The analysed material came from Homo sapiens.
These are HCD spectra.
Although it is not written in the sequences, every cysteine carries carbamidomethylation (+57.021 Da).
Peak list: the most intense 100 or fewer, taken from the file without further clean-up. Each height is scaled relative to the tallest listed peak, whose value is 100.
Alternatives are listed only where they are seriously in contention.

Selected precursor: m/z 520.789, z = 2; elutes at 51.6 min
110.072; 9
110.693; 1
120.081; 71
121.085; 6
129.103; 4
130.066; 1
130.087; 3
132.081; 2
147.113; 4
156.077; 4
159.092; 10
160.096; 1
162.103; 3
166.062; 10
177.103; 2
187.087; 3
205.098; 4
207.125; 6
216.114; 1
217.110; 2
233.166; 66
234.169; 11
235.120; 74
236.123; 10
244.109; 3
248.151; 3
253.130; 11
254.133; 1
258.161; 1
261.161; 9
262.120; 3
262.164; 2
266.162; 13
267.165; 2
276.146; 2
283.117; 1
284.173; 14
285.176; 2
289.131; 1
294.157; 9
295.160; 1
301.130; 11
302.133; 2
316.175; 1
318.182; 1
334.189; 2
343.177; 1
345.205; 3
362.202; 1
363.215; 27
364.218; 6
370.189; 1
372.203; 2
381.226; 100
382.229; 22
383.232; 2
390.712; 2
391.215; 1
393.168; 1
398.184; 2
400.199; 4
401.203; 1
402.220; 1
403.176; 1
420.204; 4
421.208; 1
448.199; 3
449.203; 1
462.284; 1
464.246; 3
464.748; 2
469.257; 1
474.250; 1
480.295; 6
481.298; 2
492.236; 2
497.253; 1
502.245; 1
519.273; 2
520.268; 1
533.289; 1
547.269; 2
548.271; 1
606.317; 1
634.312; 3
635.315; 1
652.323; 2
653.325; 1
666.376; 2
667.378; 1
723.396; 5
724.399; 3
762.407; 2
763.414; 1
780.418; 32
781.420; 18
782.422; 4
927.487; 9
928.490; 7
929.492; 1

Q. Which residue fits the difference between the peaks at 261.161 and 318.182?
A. With a residue mass of 57.021, glycine (G) matches the gap of 57.021.

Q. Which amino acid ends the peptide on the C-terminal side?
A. It is lysine (K).

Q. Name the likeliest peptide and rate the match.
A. IFGGWVPHK - firm, 99%

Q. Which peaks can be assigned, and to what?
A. 110.072 H immonium | 120.081 F immonium | 121.085 F immonium isotope | 129.103 y1-H2O | 130.087 y1-NH3 | 147.113 y1 | 159.092 W immonium | 160.096 W immonium isotope | 177.103 int FG-CO | 205.098 int FG | 207.125 int PH-CO | 216.114 int GW-CO | 233.166 a2 | 234.169 a2 isotope | 235.120 int PH | 236.123 int PH isotope | 244.109 int GW | 261.161 b2 | 262.120 int FGG | 262.164 b2 isotope | 266.162 y2-H2O | 267.165 y2-H2O isotope | 284.173 y2 | 285.176 y2 isotope | 301.130 int GGW | 302.133 int GGW isotope | 318.182 b3 | 334.189 int VPH | 343.177 int GWV | 362.202 y6++ | 363.215 y3-H2O | 364.218 y3-H2O isotope | 381.226 y3 | 382.229 y3 isotope | 383.232 y3 2nd isotope | 390.712 y7++ | 391.215 y7++ isotope | 400.199 int GGWV | 401.203 int GGWV isotope | 448.199 int FGGW | 449.203 int FGGW isotope | 462.284 y4-H2O | 464.246 y8++ | 464.748 y8++ isotope | 480.295 y4 | 481.298 y4 isotope | 520.268 int WVPH | 666.376 y5 | 667.378 y5 isotope | 723.396 y6 | 724.399 y6 isotope | 780.418 y7 | 781.420 y7 isotope | 782.422 y7 2nd isotope | 927.487 y8 | 928.490 y8 isotope | 929.492 y8 2nd isotope

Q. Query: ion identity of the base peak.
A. Identity of m/z 381.226: y3 - the last 3 residues (PHK), charge 1+.